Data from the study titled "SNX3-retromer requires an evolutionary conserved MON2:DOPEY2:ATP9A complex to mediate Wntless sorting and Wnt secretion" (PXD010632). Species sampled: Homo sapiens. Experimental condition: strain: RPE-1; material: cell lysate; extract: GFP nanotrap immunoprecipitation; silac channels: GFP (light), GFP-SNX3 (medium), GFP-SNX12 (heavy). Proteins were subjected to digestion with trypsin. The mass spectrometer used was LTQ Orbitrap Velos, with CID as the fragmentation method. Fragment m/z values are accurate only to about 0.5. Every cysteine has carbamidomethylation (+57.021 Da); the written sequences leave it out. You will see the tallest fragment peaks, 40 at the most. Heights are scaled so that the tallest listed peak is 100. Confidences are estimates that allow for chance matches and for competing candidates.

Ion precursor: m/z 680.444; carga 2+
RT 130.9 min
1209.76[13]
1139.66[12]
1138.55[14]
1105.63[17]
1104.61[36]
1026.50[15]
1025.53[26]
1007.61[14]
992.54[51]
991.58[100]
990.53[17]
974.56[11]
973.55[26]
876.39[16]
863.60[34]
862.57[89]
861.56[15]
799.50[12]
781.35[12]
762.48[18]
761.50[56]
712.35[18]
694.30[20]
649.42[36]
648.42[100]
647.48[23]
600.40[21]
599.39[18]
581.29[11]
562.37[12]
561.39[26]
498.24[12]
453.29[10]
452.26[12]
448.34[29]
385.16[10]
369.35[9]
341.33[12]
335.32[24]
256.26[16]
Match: AALLETLSLLLAK[Label:2H(4)]
Posterior probability: 99%
Runners-up: n/a
Modifications: a SILAC label on K13
Calculated monoisotopic mass: 1358.8687 Da
Intensity explained: 88%
Bonds covered: 10 of 12
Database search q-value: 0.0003
Neutral mass: 1358.873 Da
Order taken from the database: A1-L3
Marked peaks: 335.32 -> y3 | 448.34 -> y4 | 561.39 -> y5 | 648.42 -> y6 | 761.50 -> y7 | 862.57 -> y8 | 991.58 -> y9 | 1104.61 -> y10 | 256.26 -> b3 | 369.35 -> b4 | 498.24 -> b5 | 599.39 -> b6 | 712.35 -> b7 | 799.50 -> b8 | 1025.53 -> b10 | 1138.55 -> b11 | 1209.76 -> b12 | 973.55 -> y9-H2O | 600.40 -> y11-H2O++ | 581.29 -> b6-H2O | 694.30 -> b7-H2O | 781.35 -> b8-H2O | 1007.61 -> b10-H2O | 562.37 -> y5 13C | 649.42 -> y6 13C | 762.48 -> y7 13C | 863.60 -> y8 13C | 992.54 -> y9 13C | 1026.50 -> b10 13C | 1105.63 -> y10 13C | 1139.66 -> b11 13C